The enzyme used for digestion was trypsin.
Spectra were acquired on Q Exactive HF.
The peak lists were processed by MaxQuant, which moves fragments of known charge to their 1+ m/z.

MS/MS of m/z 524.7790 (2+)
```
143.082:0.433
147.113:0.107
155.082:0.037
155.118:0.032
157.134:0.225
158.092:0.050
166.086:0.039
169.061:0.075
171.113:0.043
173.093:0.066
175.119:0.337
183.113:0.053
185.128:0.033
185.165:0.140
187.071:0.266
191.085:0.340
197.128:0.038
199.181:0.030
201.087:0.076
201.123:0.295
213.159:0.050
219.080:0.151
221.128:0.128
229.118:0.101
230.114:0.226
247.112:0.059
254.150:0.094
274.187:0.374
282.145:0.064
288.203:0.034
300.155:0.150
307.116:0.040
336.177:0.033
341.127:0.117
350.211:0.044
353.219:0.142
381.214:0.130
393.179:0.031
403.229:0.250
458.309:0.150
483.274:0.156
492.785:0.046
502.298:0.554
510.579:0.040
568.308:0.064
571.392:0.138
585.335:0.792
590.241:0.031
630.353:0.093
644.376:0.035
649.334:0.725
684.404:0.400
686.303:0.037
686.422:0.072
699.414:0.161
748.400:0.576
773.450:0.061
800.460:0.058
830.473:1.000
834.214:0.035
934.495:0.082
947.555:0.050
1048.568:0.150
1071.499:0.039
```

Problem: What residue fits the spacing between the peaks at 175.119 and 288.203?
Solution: Between the peaks lies a gap of 113.084, matching leucine or isoleucine (L/I), for which the residue mass is 113.084.

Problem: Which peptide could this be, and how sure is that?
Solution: SMGSDIAVLR (highly likely, 95%)

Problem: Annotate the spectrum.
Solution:
175.119 y1+ +R
288.203 y2+ +L
458.309 y4+ +AV
571.392 y5+ +I
686.422 y6+ +D
773.450 y7+ +S
830.473 y8+ +G
219.080 b2+ +SM
158.092 y1-NH3+
191.085 a2+
Another precursor seems to contribute: EGLVM[+15.9949]VEVR (2+, m/z 524.28): b2+ 187.071, y2+ 274.187, b3+ 300.155, y3+ 403.229, y4+ 502.298, y5+ 649.334, y6+ 748.400